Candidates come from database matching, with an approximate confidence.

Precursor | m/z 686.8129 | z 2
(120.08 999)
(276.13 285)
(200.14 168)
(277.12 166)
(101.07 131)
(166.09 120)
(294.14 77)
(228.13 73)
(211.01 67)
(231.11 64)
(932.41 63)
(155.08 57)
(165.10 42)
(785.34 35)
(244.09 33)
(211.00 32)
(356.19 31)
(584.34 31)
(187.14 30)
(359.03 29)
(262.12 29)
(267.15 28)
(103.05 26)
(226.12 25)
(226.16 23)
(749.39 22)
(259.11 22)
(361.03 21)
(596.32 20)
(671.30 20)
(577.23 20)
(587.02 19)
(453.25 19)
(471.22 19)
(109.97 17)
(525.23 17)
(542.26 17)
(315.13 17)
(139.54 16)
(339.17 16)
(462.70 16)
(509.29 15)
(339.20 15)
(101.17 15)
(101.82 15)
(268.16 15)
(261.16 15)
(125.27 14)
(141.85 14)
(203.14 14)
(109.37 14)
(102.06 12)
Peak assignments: [(166.09, "y1 +F"), (294.14, "y2 +Q"), (228.13, "b2 +NL"), (356.19, "b3 +Q"), (471.22, "b4 +D"), (542.26, "b5 +A"), (671.30, "b6 +E"), (785.34, "b7 +N"), (932.41, "b8 +F"), (276.13, "y2-H2O"), (277.12, "y2-NH3"), (339.17, "b3-NH3"), (525.23, "b5-NH3"), (200.14, "a2"), (244.09, "internal QD"), (262.12, "internal NF"), (315.13, "internal QDA"), (101.07, "Imm-Q"), (102.06, "Imm-E"), (120.08, "Imm-F")]
Proposed peptides:
* NLQDAENFFQF: 0.99
Modified residues: none
Backbone bonds with an ion: 9 of 10
From protein: Spectrin beta chain, erythrocytic (SPTB, P11277)
Measured neutral mass: 1371.611 Da
Residues whose order the peaks leave open: N1-L2

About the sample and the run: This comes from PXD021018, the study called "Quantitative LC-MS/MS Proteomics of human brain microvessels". Sample species: Homo sapiens. The sample: material: brain microvessels; extract: tryptic peptides (FASP). Cleavage enzyme: trypsin. The measurements used Q Exactive HF as the mass spectrometer and HCD for fragmentation.